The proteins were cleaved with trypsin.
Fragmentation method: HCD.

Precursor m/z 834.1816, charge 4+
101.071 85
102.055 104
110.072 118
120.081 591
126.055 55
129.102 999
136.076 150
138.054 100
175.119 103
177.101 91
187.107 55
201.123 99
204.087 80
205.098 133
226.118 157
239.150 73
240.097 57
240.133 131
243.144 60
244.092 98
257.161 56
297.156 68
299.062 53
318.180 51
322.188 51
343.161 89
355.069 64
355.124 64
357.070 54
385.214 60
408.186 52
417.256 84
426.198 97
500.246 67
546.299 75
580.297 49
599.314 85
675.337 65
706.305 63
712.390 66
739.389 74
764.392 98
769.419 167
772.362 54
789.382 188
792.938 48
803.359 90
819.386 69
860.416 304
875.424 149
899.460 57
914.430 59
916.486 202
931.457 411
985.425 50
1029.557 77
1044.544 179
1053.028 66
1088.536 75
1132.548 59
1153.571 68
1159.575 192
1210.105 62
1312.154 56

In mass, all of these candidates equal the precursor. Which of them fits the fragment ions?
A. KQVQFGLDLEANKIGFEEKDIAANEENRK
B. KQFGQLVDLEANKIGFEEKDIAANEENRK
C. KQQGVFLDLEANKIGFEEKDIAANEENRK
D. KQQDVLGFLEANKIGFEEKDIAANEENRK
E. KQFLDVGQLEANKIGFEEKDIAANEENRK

D, i.e. KQQDVLGFLEANKIGFEEKDIAANEENRK. Matched b and y fragment ions: 16 for A, 16 for B, 17 for C, 21 for D and 16 for E.

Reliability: 0.99
Annotation: 129.102 -> y1-H2O | 120.081 -> b2-H2O++ | 931.457 -> y8 | 860.416 -> y7 | 916.486 -> b8 | 1159.575 -> y10 | 789.382 -> y6 | 1044.544 -> y9 | 769.419 -> b7 | 875.424 -> y15++ | 205.098 -> internal-GF | 240.133 -> b2-NH3 | 102.055 -> immonium E | 244.092 -> internal-QD | 177.101 -> internal-GF-CO | 343.161 -> internal-QDV | 599.314 -> b5 | 101.071 -> immonium Q | 417.256 -> y3 | 1029.557 -> b9 | 1088.536 -> y19++ | 546.299 -> y4 | 239.150 -> b2-H2O | 500.246 -> b4 | 1053.028 -> y18++ | 712.390 -> b6 | 675.337 -> y5 | 385.214 -> b3 | 243.144 -> internal-NK | 914.430 -> y8-NH3 | 899.460 -> b8-NH3 | 257.161 -> b2 | 772.362 -> y6-NH3 | 318.180 -> internal-LGF | 580.297 -> y10++ | 792.938 -> b14++